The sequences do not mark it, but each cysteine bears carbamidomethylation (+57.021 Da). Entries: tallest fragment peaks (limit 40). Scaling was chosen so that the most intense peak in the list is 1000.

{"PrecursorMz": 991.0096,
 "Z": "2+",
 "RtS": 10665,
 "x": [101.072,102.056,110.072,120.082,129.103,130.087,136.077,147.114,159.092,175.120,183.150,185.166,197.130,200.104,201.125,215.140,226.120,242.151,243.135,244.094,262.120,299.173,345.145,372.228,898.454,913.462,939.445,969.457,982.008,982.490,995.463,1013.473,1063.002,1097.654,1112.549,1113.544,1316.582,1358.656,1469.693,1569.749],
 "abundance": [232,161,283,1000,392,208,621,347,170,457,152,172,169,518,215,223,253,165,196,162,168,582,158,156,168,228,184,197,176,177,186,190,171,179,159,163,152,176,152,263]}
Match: QAVITNELVDIITGASSLD and a sodium ion in place of a proton (+21.982 Da), position not fixed by the fragments
Chance of being right: 40%
Measured neutral mass: 1980.005 Da
Ion assignments:
299.173  b3
200.104  b2
101.072  a1
1013.473  y10
995.463  y10-H2O
982.008  precursor-H2O++
898.454  y9
1113.544  y11 isotope
102.056  E immonium
1112.549  y11

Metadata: The sample material stems from Candida albicans. Recorded for this sample: material: isolated mitochondria; extract: FASP trypsin digest. The proteins had been digested by trypsin. Fragmentation: HCD; instrument: LTQ Orbitrap Elite.